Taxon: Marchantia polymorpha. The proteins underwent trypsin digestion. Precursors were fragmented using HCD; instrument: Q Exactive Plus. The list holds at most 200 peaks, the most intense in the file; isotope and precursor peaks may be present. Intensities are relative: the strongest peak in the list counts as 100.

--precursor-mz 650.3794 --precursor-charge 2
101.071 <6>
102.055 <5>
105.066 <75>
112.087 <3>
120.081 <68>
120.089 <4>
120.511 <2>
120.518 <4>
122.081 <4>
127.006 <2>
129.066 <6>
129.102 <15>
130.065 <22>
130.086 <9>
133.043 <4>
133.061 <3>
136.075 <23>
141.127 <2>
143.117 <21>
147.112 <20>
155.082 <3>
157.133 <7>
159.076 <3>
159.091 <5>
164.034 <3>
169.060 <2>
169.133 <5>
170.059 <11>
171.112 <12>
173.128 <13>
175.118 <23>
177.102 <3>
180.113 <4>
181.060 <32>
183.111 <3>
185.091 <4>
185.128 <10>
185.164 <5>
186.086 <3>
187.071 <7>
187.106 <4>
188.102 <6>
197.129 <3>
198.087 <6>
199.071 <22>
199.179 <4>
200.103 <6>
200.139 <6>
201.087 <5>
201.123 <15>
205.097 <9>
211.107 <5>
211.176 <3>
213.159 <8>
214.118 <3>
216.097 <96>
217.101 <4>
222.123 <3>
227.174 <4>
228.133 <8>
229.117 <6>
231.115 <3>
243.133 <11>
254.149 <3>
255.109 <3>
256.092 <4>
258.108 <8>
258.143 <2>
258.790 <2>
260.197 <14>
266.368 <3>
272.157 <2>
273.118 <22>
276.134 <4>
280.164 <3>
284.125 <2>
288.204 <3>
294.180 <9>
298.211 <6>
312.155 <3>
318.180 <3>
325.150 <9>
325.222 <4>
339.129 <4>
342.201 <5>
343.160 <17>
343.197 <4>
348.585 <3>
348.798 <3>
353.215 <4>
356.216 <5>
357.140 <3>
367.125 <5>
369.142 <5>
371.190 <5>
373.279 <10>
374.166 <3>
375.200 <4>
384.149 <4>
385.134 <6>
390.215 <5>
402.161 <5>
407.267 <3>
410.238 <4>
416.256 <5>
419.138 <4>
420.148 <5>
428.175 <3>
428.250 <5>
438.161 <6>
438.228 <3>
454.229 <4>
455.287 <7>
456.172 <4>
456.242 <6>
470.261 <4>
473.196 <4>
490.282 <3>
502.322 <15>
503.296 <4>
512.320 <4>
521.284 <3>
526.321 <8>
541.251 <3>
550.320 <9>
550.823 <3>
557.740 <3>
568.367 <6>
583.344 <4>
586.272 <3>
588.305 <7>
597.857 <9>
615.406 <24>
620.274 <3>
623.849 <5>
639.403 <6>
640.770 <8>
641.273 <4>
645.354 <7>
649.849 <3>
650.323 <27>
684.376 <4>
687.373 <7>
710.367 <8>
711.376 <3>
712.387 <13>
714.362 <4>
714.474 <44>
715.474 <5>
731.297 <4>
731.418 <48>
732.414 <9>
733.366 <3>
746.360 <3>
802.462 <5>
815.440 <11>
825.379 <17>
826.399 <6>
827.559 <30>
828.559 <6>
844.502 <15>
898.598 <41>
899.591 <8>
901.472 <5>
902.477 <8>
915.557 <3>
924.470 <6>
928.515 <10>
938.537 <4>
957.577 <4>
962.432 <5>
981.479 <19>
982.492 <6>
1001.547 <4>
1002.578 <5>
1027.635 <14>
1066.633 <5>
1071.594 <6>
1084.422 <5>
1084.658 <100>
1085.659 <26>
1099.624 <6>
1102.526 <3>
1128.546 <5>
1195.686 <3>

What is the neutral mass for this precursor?
Neutral mass = 2 × (m/z − 1.00728) = 1298.744 Da.

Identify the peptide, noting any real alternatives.
SQGEAIVLEILK
Probability correct: 99%

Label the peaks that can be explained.
y1 147.112; y2 260.197; y3 373.279; y4 502.322; y5 615.406; y6 714.474; y7 827.559; y8 898.598; y9 1027.635; y10 1084.658; b2 216.097; b3 273.118; b4 402.161; b5 473.196; y1-H2O 129.102; y1-NH3 130.086; y11-NH3 1195.686; y11-H2O++ 597.857; b2-H2O 198.087; b2-NH3 199.071; b3-H2O 255.109; b3-NH3 256.092; b4-H2O 384.149; b4-NH3 385.134; b5-NH3 456.172; a2 188.102; a4 374.166; GEA internal 258.108; VLE internal 342.201; LEI internal 356.216; GEAI internal 371.190; IVLE internal 455.287; immonium Q 101.071; immonium E 102.055; b2 13C 217.101; y6 13C 715.474; y7 13C 828.559; y10 13C 1085.659
Looks chimeric with: GLFGVDSTDIFK, 2+, precursor 649.84. Ions: b2 171.112; y2 294.180; b3 318.180; b4 375.200; y3 407.267; y6 710.367; y8 924.470